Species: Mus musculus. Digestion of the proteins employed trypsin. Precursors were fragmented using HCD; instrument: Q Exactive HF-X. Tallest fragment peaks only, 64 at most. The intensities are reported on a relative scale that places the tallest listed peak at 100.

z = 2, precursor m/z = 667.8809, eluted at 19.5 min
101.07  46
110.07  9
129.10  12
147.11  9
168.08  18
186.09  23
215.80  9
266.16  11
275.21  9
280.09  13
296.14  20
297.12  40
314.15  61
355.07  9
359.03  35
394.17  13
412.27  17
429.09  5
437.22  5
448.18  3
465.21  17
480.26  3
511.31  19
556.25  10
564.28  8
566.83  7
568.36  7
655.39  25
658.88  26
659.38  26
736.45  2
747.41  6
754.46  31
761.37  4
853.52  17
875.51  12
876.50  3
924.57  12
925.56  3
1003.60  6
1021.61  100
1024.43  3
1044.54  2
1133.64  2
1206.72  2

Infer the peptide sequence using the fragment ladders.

Precursor m/z = 667.8809, charge = 2+, neutral mass = 1333.747 Da.

y-ion ladder, read starting at the C-terminus, from H2O plus a proton (19.018):
y1 147.11: +128.09 = K
y2 275.21: +128.10 = K
y3 412.27: +137.06 = H
y(n) 568.36: +156.09 = perhaps R, or G + V (order unknown)
y(n) 655.39: +87.03 = S
y(n) 754.46: +99.07 = V
y(n) 853.52: +99.06 = V
y(n) 924.57: +71.05 = A
y(n) 1021.61: +97.04 = P
The last y ion falls 313.14 short of MH+, which corresponds to a gap (residues unknown)

Take a proton (1.007) as the start and read the b series from the N-terminus:
b2 186.09: +185.08 = perhaps A + N, or G + Q (order unknown)
b3 314.15: +128.06 = Q

Putting the steps together: [185.08 Da]QPAVVS[156.09 Da]HKK. This is not a full sequence.

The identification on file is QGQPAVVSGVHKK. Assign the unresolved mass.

QG weighs 185.080, for the gap of 185.08.
GV weighs 156.090, for the gap of 156.09.
Calculated mass 1333.747 Da; observed 1333.747 Da.

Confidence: secure, 99%
Annotation:
147.11 → y1
275.21 → y2
412.27 → y3
568.36 → y5
655.39 → y6
754.46 → y7
853.52 → y8
924.57 → y9
1021.61 → y10
511.31 → y10(2+)
186.09 → b2
314.15 → b3
129.10 → y1-18
736.45 → y7-18
1003.60 → y10-18
566.83 → y11-17(2+)
168.08 → b2-18
296.14 → b3-18
297.12 → b3-17
394.17 → b4-17
465.21 → b5-17
564.28 → b6-17
101.07 → a1
658.88 → p-18(2+)
659.38 → p-17(2+)
266.16 → internal HK
110.07 → H immonium